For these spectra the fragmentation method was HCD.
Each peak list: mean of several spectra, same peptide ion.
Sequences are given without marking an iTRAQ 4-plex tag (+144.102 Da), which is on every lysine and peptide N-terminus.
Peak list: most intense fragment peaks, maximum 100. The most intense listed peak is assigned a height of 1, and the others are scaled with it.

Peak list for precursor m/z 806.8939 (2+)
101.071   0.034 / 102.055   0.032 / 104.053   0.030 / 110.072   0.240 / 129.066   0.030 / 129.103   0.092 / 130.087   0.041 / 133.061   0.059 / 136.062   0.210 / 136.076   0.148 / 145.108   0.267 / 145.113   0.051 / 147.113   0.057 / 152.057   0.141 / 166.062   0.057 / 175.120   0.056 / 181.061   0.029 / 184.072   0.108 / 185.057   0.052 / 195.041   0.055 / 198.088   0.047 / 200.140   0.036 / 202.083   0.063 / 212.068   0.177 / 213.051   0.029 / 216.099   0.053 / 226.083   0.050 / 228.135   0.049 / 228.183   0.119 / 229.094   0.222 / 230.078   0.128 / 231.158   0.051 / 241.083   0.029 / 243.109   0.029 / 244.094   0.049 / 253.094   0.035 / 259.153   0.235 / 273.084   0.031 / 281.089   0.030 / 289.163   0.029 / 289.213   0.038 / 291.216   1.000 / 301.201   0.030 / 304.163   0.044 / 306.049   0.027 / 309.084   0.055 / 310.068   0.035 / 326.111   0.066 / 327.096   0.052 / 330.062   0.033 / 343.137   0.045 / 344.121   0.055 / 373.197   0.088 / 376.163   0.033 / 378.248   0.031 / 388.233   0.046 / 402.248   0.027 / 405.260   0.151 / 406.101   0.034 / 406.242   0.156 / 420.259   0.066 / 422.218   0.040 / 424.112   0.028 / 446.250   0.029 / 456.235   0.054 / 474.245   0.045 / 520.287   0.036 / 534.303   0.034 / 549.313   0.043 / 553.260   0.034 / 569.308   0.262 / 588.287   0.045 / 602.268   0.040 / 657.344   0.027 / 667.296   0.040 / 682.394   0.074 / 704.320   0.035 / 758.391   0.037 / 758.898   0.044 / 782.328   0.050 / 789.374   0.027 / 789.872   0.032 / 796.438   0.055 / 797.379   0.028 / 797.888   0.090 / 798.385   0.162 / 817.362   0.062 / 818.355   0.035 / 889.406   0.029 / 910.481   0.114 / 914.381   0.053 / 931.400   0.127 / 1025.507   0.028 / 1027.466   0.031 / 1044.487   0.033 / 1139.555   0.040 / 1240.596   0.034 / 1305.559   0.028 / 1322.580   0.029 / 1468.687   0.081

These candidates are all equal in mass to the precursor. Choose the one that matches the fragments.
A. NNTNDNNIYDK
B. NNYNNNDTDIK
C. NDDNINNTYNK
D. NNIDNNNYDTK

Which one? A, NNTNDNNIYDK.

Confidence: 99%
Fragment matches:
- y1, 291.216
- whole tag, 145.108
- y3, 569.308
- b1, 259.153
- int NN, 229.094
- parent-NH3^2+, 798.385
- y2, 406.242
- imm(Y), 136.076
- int ND, 230.078
- b7, 931.400
- y6, 910.481
- parent-H2O^2+, 797.888
- b2, 373.197
- y4, 682.394
- int ND-CO, 202.083
- b6, 817.362
- int NDN, 344.121
- y5, 796.438
- b3-H2O, 456.235
- b7-NH3, 914.381
- int NT, 216.099
- a1, 231.158
- int NI, 228.135
- int NT-H2O, 198.088
- y2-H2O, 388.233
- b3, 474.245
- b4, 588.287
- y8, 1139.555
- int NI-CO, 200.140
- b6 M+1, 818.355
- y9, 1240.596
- b8, 1044.487
- b8-NH3, 1027.466
- a3, 446.250
- b10, 1322.580
- b10-NH3, 1305.559
- y7, 1025.507
- a6, 789.374